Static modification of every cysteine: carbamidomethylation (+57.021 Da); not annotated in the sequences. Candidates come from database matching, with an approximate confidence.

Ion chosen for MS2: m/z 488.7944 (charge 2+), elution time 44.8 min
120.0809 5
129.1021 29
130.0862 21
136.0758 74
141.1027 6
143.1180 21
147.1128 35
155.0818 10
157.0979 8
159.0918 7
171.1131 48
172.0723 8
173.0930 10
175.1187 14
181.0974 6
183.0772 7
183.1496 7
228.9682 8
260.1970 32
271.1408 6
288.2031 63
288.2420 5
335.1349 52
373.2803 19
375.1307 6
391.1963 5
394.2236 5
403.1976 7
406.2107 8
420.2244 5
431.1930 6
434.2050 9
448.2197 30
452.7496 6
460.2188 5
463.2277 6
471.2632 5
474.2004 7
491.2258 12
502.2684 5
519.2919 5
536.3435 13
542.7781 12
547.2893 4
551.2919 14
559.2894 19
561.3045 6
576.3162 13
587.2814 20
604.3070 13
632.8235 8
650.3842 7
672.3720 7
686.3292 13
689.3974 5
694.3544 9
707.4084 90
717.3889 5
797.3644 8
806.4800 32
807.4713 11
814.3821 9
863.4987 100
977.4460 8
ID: LGVGNYIIK
Match confidence: confident, 99%
Modified residues: none; Molecular formula: C46H77N11O12; Calculated monoisotopic mass: 975.5753 Da; Precursor mass error: -1.1 ppm; Explained intensity: 66%; Bond coverage: 8 of 8; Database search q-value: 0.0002; Order taken from the database: none
Peak assignments:
120.0809 5 ?
129.1021 29 y1-H2O
130.0862 21 y1-NH3
136.0758 74 Imm-Y
141.1027 6 ?
143.1180 21 a2
147.1128 35 y1
155.0818 10 ?
157.0979 8 internal GV
159.0918 7 ?
171.1131 48 b2
172.0723 8 internal GN
173.0930 10 ?
175.1187 14 ?
181.0974 6 ?
183.0772 7 ?
183.1496 7 ?
228.9682 8 ?
260.1970 32 y2
271.1408 6 internal VGN
288.2031 63 ?
288.2420 5 ?
335.1349 52 internal GNY
373.2803 19 y3
375.1307 6 ?
391.1963 5 internal NYI
394.2236 5 ?
403.1976 7 ?
406.2107 8 ?
420.2244 5 ?
431.1930 6 ?
434.2050 9 internal VGNY
448.2197 30 internal GNYI
452.7496 6 ?
460.2188 5 ?
463.2277 6 ?
471.2632 5 ?
474.2004 7 ?
491.2258 12 ?
502.2684 5 ?
519.2919 5 ?
536.3435 13 y4
542.7781 12 ?
547.2893 4 ?
551.2919 14 ?
559.2894 19 ?
561.3045 6 ?
576.3162 13 a6
587.2814 20 b6-NH3
604.3070 13 b6
632.8235 8 ?
650.3842 7 y5
672.3720 7 ?
686.3292 13 ?
689.3974 5 a7
694.3544 9 ?
707.4084 90 y6
717.3889 5 b7
797.3644 8 ?
806.4800 32 y7
807.4713 11 ?
814.3821 9 ?
863.4987 100 y8
977.4460 8 ?

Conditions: The sample: organism: Metallosphaera javensis; material: whole cells; treatment: none (host monoculture). Digestion enzyme: trypsin. Data were collected with HCD fragmentation on Orbitrap Exploris 480.